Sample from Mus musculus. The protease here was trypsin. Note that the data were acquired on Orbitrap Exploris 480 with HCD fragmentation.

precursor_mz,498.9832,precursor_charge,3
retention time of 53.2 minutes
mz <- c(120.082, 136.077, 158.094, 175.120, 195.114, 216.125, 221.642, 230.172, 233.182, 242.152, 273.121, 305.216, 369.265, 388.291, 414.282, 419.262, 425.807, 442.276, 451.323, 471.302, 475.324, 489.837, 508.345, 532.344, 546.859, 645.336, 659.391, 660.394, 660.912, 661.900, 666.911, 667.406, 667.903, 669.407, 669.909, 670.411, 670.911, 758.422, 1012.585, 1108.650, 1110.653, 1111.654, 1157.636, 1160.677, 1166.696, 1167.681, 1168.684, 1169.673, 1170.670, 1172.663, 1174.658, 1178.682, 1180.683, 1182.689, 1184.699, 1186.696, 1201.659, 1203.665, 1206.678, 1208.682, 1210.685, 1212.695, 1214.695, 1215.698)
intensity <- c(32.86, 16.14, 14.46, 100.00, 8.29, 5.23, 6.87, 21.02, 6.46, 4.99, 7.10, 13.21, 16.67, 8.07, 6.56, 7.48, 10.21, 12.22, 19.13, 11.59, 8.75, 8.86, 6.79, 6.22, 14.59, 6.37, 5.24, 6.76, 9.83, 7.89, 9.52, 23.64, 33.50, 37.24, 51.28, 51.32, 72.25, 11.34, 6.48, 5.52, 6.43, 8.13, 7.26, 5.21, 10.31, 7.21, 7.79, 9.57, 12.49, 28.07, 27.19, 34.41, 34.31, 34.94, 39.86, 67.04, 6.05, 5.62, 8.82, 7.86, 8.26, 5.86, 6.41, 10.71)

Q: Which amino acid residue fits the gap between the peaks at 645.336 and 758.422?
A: The spacing of 113.086 matches leucine or isoleucine (L/I), whose residue mass is 113.084.

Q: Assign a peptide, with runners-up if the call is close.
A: (tmtpro)-K(tmtpro)LQNLDR
Chance of being right: 0.98
Next best: n/a

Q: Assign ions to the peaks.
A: {"y1-NH3": 158.094, "y1": 175.120, "y2-NH3": 273.121, "whole tag": 305.216, "b1^2": 369.265, "b2^2": 425.807, "b3^2": 489.837, "b4^2": 546.859, "y5": 645.336, "b6^2": 660.912, "y6": 758.422}

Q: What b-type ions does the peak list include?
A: b1, b2, b3, b4 and b6.